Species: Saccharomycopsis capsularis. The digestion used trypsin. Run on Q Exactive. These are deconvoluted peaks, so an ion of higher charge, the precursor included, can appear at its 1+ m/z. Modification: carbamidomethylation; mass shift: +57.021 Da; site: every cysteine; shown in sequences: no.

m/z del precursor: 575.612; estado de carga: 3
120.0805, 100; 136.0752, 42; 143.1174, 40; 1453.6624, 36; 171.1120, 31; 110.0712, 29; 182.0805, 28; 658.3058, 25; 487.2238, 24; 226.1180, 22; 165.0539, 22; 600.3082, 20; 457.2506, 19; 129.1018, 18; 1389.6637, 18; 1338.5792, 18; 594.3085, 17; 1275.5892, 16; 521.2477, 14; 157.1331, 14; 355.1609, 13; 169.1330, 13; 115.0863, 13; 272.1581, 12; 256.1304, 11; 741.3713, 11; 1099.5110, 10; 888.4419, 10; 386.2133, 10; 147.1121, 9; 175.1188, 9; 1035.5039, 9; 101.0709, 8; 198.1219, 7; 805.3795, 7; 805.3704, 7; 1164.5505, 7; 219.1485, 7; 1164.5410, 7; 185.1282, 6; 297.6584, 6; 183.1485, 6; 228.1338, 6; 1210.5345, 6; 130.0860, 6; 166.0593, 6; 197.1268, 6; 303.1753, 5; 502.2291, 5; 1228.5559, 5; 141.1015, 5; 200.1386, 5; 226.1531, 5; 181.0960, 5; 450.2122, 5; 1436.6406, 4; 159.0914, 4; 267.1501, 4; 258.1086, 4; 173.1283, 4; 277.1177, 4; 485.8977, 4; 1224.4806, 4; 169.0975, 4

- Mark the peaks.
  175.1188 [y_1+ +R]; 303.1753 [y_3+ +AG]; 450.2122 [y_4+ +M[Oxidation]]; 521.2477 [y_5+ +A]; 658.3058 [y_6+ +H]; 805.3795 [y_7+ +F]; 1099.5110 [y_9+ +FF]; 1228.5559 [y_10+ +E]; 1453.6624 [y_12+ +PQ]; 171.1120 [b_2+ +GL]; 272.1581 [b_3+ +T]; 386.2133 [y_4-CH4SO+]; 457.2506 [y_5-CH4SO+]; 594.3085 [y_6-CH4SO+]; 741.3713 [y_7-CH4SO+]; 888.4419 [y_8-CH4SO+]; 1164.5505 [y_10-CH4SO+]; 1210.5345 [y_10-H2O+]; 1389.6637 [y_12-CH4SO+]; 1436.6406 [y_12-NH3+]; 143.1174 [a_2+]; 198.1219 [internal PQ-CO]; 226.1180 [internal PQ]; 258.1086 [internal QE]; 277.1177 [internal EF]; 355.1609 [internal PQE]; 502.2291 [internal PQEF]; 101.0709 [imm. Q]; 110.0712 [imm. H]; 120.0805 [imm. F]

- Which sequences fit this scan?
  1) GLTPQEFFFHAM[Oxidation]AGR - almost certain, 99%

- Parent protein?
  DNA-directed RNA polymerase subunit (I7AW10), residues 620 to 634 (not unique: other genes encoding it, 1).

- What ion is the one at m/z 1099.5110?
  That's y_9+ at m/z 1099.5110, in other words the last 9 residues (FFFHAMAGR), charge 1+.